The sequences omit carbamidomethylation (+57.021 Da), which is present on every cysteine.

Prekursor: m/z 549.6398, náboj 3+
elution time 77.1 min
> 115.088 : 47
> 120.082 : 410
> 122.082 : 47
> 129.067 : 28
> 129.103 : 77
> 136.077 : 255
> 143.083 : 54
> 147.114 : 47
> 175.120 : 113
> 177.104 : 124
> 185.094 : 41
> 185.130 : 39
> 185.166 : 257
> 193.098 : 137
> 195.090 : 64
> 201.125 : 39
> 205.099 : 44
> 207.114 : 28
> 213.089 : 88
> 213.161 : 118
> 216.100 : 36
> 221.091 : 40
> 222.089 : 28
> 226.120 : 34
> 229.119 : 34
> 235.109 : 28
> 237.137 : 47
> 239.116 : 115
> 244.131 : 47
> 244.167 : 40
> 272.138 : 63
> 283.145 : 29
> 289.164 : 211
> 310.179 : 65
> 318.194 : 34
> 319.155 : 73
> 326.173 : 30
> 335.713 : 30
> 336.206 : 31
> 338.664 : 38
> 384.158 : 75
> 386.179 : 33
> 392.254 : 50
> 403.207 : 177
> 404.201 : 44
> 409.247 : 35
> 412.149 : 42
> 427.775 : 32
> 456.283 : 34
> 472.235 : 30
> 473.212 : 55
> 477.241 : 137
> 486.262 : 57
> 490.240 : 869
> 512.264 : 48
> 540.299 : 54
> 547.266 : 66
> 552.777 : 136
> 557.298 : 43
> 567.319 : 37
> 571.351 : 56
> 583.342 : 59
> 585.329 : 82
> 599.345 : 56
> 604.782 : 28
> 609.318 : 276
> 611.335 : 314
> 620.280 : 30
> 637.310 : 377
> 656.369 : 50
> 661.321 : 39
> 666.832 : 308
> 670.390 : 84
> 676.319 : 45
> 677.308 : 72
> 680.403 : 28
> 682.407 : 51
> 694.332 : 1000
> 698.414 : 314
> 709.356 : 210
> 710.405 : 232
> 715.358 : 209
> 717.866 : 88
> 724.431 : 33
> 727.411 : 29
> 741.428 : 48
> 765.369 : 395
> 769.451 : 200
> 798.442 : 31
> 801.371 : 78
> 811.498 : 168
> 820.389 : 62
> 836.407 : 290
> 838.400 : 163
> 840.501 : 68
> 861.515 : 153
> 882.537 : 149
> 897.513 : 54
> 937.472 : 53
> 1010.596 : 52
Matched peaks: {"AA-CO internal": 115.088, "Imm-F": 120.082, "AG internal": 129.067, "AA internal": 143.083, "y1": 175.120, "GF-CO internal": 177.104, "IA internal": 185.130, "a2": 185.166, "GF internal": 205.099, "FS-CO internal": 207.114, "b2": 213.161, "FS internal": 235.109, "DK internal": 244.131, "y2-NH3": 272.138, "y2": 289.164, "b3-H2O": 310.179, "y5²⁺": 319.155, "y6-H2O²⁺": 338.664, "y3-NH3": 386.179, "y3": 403.207, "b4": 456.283, "y4-H2O": 472.235, "y4-NH3": 473.212, "DKEL internal": 486.262, "y4": 490.240, "b5-H2O": 567.319, "b5": 585.329, "y5-NH3": 620.280, "y5": 637.310, "y6-H2O": 676.319, "y6-NH3": 677.308, "b6-H2O": 680.403, "y6": 694.332, "b6": 698.414, "y13-NH3²⁺": 709.356, "y7": 765.369, "b7": 811.498, "y8": 836.407, "b8": 882.537, "b10": 1010.596}
Leading candidate: LVDKELIAAGFSNNR
Confidence in the match: 99%
Chemical formula: C72H119N21O23
Calculated monoisotopic mass: 1645.8788 Da
Precursor mass error: +11.4 ppm
Measured neutral mass: 1645.898 Da
Order not shown by the fragments: L1-V2, D3-K4

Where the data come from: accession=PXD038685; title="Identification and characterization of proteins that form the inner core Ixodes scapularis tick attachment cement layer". Organisms in this study: Ixodes scapularis and Oryctolagus cuniculus. Recorded for this sample: extract: urea protein extract, trypsin digest. Proteolysis: trypsin. Instrument for these spectra: Q Exactive HF.